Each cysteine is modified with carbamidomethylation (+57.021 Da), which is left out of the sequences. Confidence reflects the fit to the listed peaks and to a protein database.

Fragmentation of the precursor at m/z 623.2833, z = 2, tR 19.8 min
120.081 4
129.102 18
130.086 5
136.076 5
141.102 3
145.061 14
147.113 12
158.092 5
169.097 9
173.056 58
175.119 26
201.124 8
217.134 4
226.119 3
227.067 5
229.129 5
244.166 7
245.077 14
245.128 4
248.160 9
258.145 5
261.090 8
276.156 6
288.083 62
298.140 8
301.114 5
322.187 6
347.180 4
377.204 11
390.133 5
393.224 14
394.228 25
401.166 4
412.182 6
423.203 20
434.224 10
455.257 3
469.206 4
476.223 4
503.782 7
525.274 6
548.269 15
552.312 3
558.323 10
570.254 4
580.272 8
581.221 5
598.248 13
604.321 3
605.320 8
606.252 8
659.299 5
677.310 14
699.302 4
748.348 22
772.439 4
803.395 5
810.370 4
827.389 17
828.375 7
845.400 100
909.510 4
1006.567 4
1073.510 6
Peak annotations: 129.102: y1-H2O; 130.086: y1-NH3; 141.102: internal-PA-CO; 145.061: a1; 147.113: y1; 169.097: internal-PA; 173.056: b1; 248.160: y2; 288.083: b2; 298.140: internal-PAE; 301.114: internal-ENG; 377.204: y3; 401.166: b3; 412.182: internal-PAEN; 423.203: y8(2+); 434.224: y4; 469.206: internal-PAENG; 548.269: y5; 598.248: internal-PAENGE; 659.299: y6-H2O; 677.310: y6; 748.348: y7; 827.389: y8-H2O; 828.375: y8-NH3; 845.400: y8; 1073.510: y10
Candidates, best first: {"[Carbamyl]-EDLPAENGETK": "confident, 99%"}
Modified residues: carbamylation on the N-terminus | Molecular formula: C50H80N14O23 | Calculated mass: 1244.5521 Da | Intensity explained: 64% | Backbone bonds with an ion: 10 of 10 | Protein match: Non-histone chromosomal protein HMG-14 (HMGN1, P05114) | Organism: Homo sapiens

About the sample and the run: The sample was prepared from Homo sapiens. Sample conditions: clinical group: histologically normal; time: adult; material: monocytes; extract: basic reversed-phase peptide fractionation; method: basic reversed-phase fractionation, LTQ Orbitrap Elite; fraction: 17. Digest: trypsin. Fragmentation: HCD.